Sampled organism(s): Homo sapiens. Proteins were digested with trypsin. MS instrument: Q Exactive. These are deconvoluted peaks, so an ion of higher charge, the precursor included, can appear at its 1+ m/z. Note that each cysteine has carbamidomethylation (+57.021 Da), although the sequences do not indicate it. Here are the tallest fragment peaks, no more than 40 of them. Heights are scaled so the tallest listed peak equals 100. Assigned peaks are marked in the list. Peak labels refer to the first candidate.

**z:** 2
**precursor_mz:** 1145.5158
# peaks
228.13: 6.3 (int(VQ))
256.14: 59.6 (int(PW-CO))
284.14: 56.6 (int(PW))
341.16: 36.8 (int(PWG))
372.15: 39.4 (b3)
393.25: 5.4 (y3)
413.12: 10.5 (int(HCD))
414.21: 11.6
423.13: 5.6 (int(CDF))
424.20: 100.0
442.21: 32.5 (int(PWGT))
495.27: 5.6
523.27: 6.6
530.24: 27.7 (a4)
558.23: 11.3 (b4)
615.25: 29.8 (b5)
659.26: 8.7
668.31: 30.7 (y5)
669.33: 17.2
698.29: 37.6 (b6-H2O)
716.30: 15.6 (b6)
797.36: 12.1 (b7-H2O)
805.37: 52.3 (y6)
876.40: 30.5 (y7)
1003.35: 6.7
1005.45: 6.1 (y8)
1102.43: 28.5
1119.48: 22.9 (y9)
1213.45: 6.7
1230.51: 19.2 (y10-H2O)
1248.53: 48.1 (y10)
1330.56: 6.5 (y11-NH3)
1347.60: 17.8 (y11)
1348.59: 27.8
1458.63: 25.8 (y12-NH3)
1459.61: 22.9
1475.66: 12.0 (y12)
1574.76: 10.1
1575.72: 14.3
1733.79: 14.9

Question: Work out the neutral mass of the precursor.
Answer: In daltons, 2289.017, from (m/z − 1.00728) × 2.

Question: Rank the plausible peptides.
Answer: (pyro)-QYPWGTVQVENEAHCDFVK [99%]

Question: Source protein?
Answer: Septin-6 (SEPTIN6, Q14141), residues 255 to 273.

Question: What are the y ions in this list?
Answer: y3, y5, y6, y7, y8, y9, y10, y11 and y12.

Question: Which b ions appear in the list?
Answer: b3, b4, b5 and b6.